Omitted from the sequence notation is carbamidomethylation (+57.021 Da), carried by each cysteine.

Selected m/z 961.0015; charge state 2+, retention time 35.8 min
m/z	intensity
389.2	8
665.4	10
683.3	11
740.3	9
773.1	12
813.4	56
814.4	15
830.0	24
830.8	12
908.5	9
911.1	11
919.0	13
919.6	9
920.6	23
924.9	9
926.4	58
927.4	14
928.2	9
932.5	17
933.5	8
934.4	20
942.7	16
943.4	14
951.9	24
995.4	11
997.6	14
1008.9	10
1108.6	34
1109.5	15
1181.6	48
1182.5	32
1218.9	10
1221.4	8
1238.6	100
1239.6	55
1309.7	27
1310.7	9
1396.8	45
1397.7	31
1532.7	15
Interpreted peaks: 389.2 is y3 +LEK; 813.4 is y7; 926.4 is y8 +L; 997.6 is y9 +A; 1181.6 is y11 +PS; 1238.6 is y12 +G; 1309.7 is y13 +A; 1396.8 is y14 +S; 830.0 is y16²⁺ +N(deam)F; 683.3 is b6; 740.3 is b7 +G; 995.4 is b10 +PSA; 1108.6 is b11 +L; 1532.7 is b15; 908.5 is y8-H2O; 951.9 is parent-H2O²⁺; 814.4 is y7 iso1; 927.4 is y8 iso1; 1109.5 is b11 iso1; 1182.5 is y11 iso1; 1239.6 is y12 iso1; 1310.7 is y13 iso1; 1397.7 is y14 iso1
Match: VYN(deam)FSAGPSALPVEVLEK
Conf.: fairly confident, 85%
Monoisotopic mass: 1919.9880 Da
Explained intensity: 76%
Protein match: Phosphoserine aminotransferase (serC, A0AAC9W1M2)
Species: Eubacterium limosum
Neutral mass: 1919.988 Da

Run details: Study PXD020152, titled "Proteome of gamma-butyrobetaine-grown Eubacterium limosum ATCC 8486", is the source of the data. The origin of the sample is Eubacterium limosum. Sample details: strain: ATCC 8486; genome: CP019962.1; material: cells; treatment: gamma-butyrobetaine as growth substrate; dose: 50 mM; medium: defined anaerobic low salt medium. The proteins underwent trypsin digestion. Tandem mass spectra were obtained on Orbitrap Fusion. Fragment m/z values are accurate only to about 0.5.